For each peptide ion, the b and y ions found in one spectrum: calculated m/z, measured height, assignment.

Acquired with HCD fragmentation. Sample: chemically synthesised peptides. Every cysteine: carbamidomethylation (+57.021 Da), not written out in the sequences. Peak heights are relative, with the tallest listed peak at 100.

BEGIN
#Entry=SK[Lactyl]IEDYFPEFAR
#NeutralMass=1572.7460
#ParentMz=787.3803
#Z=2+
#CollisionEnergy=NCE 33
175.119	20% <y1>
246.156	4% <y2>
288.155	100% <b2>
393.224	14% <y3>
401.239	20% <b3>
522.267	2% <y4>
530.282	3% <b4>
619.320	54% <y5>
645.309	3% <b5>
766.388	31% <y6>
808.372	1% <b6>
929.452	54% <y7>
1044.479	44% <y8>
1173.521	82% <y9>
1286.605	83% <y10>
END

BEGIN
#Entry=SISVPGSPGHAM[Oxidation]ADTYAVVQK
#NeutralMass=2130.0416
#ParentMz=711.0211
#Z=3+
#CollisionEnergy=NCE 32
147.113	15% <y1>
201.123	57% <b2>
275.171	23% <y2>
288.155	37% <b3>
374.240	23% <y3>
473.308	6% <y4>
544.345	9% <y5>
569.271	3% <b12++>
675.330	3% <y12++>
703.840	2% <y13++>
707.409	4% <y6>
752.367	31% <y14++>
795.883	9% <y15++>
808.456	4% <y7>
824.393	11% <y16++>
872.920	100% <y17++>
922.454	2% <y18++>
923.483	5% <y8>
965.970	6% <y19++>
994.520	5% <y9>
1137.536	3% <b12>
1141.556	3% <y10>
1212.593	5% <y11>
1406.673	6% <y13>
END

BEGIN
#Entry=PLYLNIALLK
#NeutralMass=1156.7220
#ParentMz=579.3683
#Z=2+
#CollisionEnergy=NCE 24
147.113	7% <y1>
211.144	53% <b2>
260.197	7% <y2>
373.281	5% <y3>
374.207	19% <b3>
444.318	5% <y4>
474.300	2% <y8++>
487.292	6% <b4>
530.842	2% <y9++>
557.402	4% <y5>
601.334	2% <b5>
671.445	18% <y6>
714.419	3% <b6>
784.529	25% <y7>
898.540	6% <b8>
947.592	100% <y8>
1011.624	3% <b9>
1060.677	19% <y9>
END

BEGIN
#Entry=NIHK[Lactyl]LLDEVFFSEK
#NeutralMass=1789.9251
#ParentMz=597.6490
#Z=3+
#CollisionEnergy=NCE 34
147.113	23% <y1>
228.134	12% <b2>
276.155	14% <y2>
339.700	4% <b5++>
363.187	58% <y3>
365.193	21% <b3>
510.256	56% <y4>
565.309	59% <b4>
657.324	100% <y5>
678.393	65% <b5>
756.393	37% <y6>
791.477	17% <b6>
885.435	13% <y7>
906.504	22% <b7>
1000.462	24% <y8>
1035.547	31% <b8>
1113.546	4% <y9>
END

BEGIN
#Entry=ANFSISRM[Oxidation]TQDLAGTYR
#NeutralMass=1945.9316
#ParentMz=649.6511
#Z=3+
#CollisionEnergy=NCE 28
175.119	9% <y1>
186.087	54% <b2>
333.156	13% <b3>
338.182	2% <y2>
420.188	4% <b4>
439.230	4% <y3>
462.224	2% <b8++>
496.251	36% <y4>
512.748	2% <b9++>
567.289	54% <y5>
576.777	2% <b10++>
620.304	4% <b6>
634.290	11% <b11++>
664.325	10% <y11++>
680.373	28% <y6>
690.832	2% <b12++>
707.841	56% <y12++>
764.383	46% <y13++>
776.405	28% <b7>
795.400	29% <y7>
807.899	100% <y14++>
881.433	84% <y15++>
923.458	7% <y8>
938.455	3% <y16++>
1024.506	5% <y9>
1152.547	2% <b10>
1267.574	3% <b11>
END

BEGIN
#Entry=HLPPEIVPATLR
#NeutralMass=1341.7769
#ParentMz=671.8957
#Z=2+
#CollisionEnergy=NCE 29
175.119	2% <y1>
251.150	34% <b2>
498.298	8% <y9++>
546.824	100% <y10++>
557.341	3% <y5>
656.409	2% <y6>
769.493	2% <y7>
898.536	2% <y8>
995.588	5% <y9>
1092.641	39% <y10>
END

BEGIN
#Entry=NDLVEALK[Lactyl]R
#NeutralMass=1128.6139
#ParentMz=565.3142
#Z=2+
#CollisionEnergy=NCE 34
175.119	58% <y1>
230.077	62% <b2>
343.161	60% <b3>
375.235	8% <y2>
442.230	4% <b4>
488.319	14% <y3>
559.356	39% <y4>
688.399	100% <y5>
787.467	91% <y6>
900.551	36% <y7>
1015.578	5% <y8>
END

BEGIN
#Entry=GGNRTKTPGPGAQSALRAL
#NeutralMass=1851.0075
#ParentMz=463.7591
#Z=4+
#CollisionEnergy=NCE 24
132.102	14% <y1>
203.139	3% <y2>
236.666	3% <y4++>
272.184	7% <y5++>
307.672	3% <b6++>
315.700	9% <y6++>
341.849	12% <b11+++>
358.196	14% <b7++>
359.240	19% <y3>
365.528	8% <b12+++>
379.730	3% <y7++>
385.194	2% <b4>
408.214	6% <b13+++>
435.233	25% <b9++>
437.225	8% <b14+++>
472.324	100% <y4>
486.242	2% <b5>
512.270	61% <b11++>
543.361	41% <y5>
547.789	85% <b12++>
550.633	3% <b17+++>
569.322	4% <y12++>
579.995	2% <y17+++>
611.818	39% <b13++>
614.337	7% <b6>
630.393	77% <y6>
655.334	30% <b14++>
690.853	4% <b15++>
715.385	6% <b7>
758.452	3% <y7>
869.490	2% <y17++>
END